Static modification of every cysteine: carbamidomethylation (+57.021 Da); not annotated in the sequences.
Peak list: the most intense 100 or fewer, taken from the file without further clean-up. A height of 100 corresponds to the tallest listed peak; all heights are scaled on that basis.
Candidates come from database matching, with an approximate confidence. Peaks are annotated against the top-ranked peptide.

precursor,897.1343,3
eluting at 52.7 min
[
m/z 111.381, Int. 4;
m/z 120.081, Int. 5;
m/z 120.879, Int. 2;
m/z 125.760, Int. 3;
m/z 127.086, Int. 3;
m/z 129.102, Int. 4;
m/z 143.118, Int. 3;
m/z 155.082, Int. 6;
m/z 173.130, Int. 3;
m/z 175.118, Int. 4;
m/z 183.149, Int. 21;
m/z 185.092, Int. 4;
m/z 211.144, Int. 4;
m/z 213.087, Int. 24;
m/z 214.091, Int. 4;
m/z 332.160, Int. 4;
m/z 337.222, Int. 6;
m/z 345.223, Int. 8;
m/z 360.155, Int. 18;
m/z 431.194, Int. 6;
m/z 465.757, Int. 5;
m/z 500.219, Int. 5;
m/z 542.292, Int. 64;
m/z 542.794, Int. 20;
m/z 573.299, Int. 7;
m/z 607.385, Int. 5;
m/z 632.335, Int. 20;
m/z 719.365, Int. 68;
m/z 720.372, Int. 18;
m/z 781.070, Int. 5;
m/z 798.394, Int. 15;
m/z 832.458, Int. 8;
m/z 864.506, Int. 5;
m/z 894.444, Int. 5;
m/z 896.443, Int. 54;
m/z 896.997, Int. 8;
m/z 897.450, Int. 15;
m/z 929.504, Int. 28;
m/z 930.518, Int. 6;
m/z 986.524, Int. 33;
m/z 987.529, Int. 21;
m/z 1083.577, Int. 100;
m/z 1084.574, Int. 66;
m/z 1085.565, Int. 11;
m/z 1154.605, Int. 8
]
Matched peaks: internal-GP-28 (127.086); internal-GP (155.082); y1 (175.118); internal-PI-28 (183.149); internal-PI (211.144); y3 (345.223); y11^2 (542.292); y11^2 iso1 (542.794); y6 (632.335); y7 (719.365); y7 iso1 (720.372); y9 (929.504); y10 (986.524); y10 iso1 (987.529); y11 (1083.577); y11 iso1 (1084.574); y12 (1154.605)
Leading candidate: (ac)-VEWGPQNIRVNSLAPGPISGTEGLR
P(correct): 90%
Other contenders: none in contention
PTMs: acetylation on the N-terminus; Formula: C118H189N35O37; Calculated monoisotopic mass: 2688.3984 Da; Measured neutral mass: 2688.381 Da; Residues whose order the peaks leave open: V1-L13, P17-I18, G20-E22, G23-L24

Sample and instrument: The material is from Homo sapiens. The fragments were produced by HCD.